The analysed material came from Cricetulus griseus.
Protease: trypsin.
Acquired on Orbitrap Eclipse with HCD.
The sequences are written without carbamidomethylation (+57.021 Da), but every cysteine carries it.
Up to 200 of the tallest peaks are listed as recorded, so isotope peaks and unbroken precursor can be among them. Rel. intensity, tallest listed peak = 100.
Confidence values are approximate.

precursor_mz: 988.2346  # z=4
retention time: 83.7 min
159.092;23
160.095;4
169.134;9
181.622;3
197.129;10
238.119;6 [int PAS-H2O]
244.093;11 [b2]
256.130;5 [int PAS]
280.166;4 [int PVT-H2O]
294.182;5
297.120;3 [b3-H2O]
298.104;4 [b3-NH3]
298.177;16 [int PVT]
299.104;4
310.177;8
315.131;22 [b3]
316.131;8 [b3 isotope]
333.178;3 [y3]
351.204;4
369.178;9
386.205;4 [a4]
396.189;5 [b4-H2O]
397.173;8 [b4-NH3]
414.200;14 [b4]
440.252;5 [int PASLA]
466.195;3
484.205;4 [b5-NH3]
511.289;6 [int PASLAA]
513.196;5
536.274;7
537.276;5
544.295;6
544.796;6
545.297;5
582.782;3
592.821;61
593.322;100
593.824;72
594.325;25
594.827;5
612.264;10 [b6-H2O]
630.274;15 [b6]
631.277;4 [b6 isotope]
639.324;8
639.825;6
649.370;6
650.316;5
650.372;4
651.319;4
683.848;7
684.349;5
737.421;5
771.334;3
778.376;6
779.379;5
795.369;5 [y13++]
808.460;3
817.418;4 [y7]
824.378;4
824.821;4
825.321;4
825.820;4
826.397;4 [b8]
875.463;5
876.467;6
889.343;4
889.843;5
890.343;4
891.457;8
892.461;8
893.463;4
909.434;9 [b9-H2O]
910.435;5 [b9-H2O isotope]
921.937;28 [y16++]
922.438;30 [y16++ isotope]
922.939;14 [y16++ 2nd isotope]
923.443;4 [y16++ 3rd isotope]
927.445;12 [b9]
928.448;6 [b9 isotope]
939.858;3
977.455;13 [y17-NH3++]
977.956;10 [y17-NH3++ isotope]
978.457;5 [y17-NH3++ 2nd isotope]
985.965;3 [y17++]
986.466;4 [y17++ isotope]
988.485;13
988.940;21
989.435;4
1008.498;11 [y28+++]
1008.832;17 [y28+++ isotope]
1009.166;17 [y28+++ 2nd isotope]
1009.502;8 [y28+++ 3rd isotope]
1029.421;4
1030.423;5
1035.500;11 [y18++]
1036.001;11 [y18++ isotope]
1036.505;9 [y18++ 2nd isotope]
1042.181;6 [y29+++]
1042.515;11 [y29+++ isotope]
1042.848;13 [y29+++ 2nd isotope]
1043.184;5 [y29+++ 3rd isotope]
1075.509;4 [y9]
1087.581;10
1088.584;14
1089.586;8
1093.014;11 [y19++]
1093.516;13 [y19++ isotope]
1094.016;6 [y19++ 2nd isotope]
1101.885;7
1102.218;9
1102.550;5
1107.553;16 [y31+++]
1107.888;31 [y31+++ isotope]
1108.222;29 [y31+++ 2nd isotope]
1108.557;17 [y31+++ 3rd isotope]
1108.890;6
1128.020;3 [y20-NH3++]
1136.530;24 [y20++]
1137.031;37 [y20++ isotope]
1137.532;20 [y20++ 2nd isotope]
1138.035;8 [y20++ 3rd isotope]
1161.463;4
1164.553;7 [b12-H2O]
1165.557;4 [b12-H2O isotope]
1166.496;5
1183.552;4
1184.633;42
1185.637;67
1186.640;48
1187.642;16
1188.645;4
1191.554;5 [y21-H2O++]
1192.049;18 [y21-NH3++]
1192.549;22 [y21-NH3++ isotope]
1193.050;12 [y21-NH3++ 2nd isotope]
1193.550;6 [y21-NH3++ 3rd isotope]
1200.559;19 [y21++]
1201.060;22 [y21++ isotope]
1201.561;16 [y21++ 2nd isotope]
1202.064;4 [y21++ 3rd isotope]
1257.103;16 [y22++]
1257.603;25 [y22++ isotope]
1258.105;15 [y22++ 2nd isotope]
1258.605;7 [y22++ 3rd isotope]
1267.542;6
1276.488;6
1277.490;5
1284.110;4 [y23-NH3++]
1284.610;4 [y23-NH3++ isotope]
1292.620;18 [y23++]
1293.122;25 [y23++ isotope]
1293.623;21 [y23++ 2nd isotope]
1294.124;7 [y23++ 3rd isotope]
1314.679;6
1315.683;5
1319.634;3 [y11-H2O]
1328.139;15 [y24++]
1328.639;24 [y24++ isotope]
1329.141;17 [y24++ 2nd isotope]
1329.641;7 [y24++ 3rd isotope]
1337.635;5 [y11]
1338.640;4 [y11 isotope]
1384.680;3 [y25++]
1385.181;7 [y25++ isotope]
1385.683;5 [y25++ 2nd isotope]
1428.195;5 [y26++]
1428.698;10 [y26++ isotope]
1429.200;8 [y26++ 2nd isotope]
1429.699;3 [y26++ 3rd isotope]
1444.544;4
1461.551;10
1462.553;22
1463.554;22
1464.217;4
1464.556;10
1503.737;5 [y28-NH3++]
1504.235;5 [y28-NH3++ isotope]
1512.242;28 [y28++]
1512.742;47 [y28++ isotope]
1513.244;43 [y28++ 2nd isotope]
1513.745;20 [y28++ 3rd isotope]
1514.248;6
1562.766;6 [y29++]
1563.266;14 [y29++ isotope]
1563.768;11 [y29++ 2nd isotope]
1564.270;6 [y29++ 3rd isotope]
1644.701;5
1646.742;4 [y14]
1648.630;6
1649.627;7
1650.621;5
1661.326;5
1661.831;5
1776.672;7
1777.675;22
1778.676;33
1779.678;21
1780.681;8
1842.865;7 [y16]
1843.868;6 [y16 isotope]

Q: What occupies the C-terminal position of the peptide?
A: That is lysine (K).

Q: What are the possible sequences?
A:
  QDAVSEPVTPASLAALQSDVQPVGHDYVEEVRNDEGK [99%]
Probable second peptide in the scan: KPEDWDEEMDGEWEPPVIQNPEYK (3+, m/z 987.44): 310.177 [y2], 536.274 [y4], 650.316 [y5], 771.334 [b6], 778.376 [y6], 891.457 [y7], 1029.421 [b8], 1087.581 [y9], 1184.633 [y10], 1461.551 [b12], 1776.672 [b14]